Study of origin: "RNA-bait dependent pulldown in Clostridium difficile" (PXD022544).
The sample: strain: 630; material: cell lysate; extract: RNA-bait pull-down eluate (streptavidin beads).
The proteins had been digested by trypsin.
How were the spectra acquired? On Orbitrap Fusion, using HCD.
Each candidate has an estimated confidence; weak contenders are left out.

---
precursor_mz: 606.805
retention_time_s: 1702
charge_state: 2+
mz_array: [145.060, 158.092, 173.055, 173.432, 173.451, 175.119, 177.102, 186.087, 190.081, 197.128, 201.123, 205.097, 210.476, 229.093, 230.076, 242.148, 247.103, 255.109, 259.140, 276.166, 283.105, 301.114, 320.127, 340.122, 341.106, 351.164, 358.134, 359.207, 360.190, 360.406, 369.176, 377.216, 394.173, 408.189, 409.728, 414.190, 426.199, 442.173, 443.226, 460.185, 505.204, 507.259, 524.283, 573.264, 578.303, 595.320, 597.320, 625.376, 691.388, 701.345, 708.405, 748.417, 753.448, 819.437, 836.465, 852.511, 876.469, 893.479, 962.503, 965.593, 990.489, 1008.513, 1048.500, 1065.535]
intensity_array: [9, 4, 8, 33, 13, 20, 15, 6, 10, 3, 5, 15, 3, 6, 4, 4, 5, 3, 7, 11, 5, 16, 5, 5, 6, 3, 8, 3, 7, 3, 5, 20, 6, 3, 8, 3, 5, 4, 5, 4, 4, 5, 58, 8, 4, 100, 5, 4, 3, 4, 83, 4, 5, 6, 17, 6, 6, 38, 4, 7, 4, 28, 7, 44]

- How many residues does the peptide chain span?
  Length: 11 residues.

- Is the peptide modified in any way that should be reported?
  Yes, namely deamidation on N3.

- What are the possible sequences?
  #1 FGN[Deamidated]GQLAFTTR - secure, 99%

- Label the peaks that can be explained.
  145.060 → GN[Deamidated]-CO internal
158.092 → y1-NH3
173.055 → GN[Deamidated] internal
175.119 → y1
177.102 → a2
186.087 → GQ internal
205.097 → b2
230.076 → GN[Deamidated]G internal
242.148 → QL internal
259.140 → y2-NH3
276.166 → y2
301.114 → N[Deamidated]GQ internal
320.127 → b3
358.134 → GN[Deamidated]GQ internal
359.207 → y3-H2O
360.190 → y3-NH3
377.216 → y3
409.728 → y7-H2O++
505.204 → b5
507.259 → y4-NH3
524.283 → y4
595.320 → y5
708.405 → y6
819.437 → y7-NH3
836.465 → y7
893.479 → y8
990.489 → y9-H2O
1008.513 → y9
1048.500 → y10-NH3
1065.535 → y10

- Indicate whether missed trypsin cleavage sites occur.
  No missed cleavages.

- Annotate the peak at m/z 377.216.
  Identity of m/z 377.216: y3 - the last 3 residues (TTR), charge 1+.

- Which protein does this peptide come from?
  Nitrite and sulfite reductase subunit (CD630_17960, Q187A4), residues 52 to 62.